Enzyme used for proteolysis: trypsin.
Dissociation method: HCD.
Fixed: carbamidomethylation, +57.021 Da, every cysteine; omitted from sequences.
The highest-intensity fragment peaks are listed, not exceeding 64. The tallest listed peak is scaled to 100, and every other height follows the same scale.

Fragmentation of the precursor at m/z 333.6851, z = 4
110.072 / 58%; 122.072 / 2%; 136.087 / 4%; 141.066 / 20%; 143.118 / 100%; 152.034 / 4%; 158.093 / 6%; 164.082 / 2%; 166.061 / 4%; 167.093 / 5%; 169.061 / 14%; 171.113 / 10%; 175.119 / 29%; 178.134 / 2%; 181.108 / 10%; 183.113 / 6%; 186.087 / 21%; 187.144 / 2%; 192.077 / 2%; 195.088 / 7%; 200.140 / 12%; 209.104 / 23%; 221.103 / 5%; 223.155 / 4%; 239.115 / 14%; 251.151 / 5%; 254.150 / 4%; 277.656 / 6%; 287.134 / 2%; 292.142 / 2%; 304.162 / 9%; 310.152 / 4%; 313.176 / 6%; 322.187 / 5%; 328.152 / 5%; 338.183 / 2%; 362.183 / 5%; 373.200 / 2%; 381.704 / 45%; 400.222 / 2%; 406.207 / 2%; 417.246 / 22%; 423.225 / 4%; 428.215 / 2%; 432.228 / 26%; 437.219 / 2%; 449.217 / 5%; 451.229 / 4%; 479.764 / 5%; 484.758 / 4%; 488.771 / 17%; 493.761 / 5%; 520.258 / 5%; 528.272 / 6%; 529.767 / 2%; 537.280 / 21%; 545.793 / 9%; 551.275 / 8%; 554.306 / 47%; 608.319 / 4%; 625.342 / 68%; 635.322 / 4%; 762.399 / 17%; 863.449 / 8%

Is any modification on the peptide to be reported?
No modification to report.

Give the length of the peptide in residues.
12 residues long.

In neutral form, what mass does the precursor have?
The expression (m/z − 1.00728) × 4 evaluates to 1330.711 Da.

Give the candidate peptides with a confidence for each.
{"GLANLTHAHLER": "99%"}

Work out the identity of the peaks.
110.07 -> immonium H, 143.12 -> a2, 158.09 -> y1-NH3, 171.11 -> b2, 175.12 -> y1, 181.11 -> int. HA-CO, 186.09 -> int. AN, 209.10 -> int. HA, 221.10 -> int. TH-H2O, 223.16 -> int. HL-CO, 239.12 -> int. TH, 251.15 -> int. HL, 277.66 -> y4²⁺, 287.13 -> y2-NH3, 292.14 -> int. THA-H2O, 304.16 -> y2, 310.15 -> int. THA, 313.18 -> y5²⁺, 322.19 -> int. AHL, 338.18 -> b4-H2O, 381.70 -> y6²⁺, 400.22 -> y3-NH3, 417.25 -> y3, 423.23 -> y7-H2O²⁺, 432.23 -> y7²⁺, 451.23 -> int. AHLE, 479.76 -> y8-H2O²⁺, 488.77 -> y8²⁺, 537.28 -> y4-NH3, 545.79 -> y9²⁺, 554.31 -> y4, 608.32 -> y5-NH3, 625.34 -> y5, 762.40 -> y6, 863.45 -> y7

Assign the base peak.
The m/z 143.118 peak is a2, meaning the first 2 residues (GL), charge 1+, minus CO.